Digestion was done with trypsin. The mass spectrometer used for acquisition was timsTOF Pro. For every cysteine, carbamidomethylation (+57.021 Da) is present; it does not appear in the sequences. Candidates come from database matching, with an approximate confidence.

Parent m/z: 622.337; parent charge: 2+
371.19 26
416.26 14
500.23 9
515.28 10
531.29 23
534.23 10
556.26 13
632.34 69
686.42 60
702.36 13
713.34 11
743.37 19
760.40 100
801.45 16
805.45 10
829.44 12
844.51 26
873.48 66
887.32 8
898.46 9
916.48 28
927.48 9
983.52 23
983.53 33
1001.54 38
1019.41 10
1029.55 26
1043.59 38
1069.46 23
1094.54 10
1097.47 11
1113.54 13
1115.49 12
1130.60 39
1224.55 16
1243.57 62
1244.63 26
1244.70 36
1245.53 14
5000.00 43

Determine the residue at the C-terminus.
Arginine, i.e. R.

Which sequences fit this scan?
{"IEQLQTDLQR": 0.95}

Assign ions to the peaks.
y6 at 760.40, y5 at 632.34, y7 at 873.48, y8 at 1001.54, y8-H2O at 983.53, b3 at 371.19, y4 at 531.29, y6-NH3 at 743.37, y3 at 416.26, y9-NH3 at 1113.54

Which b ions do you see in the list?
b3.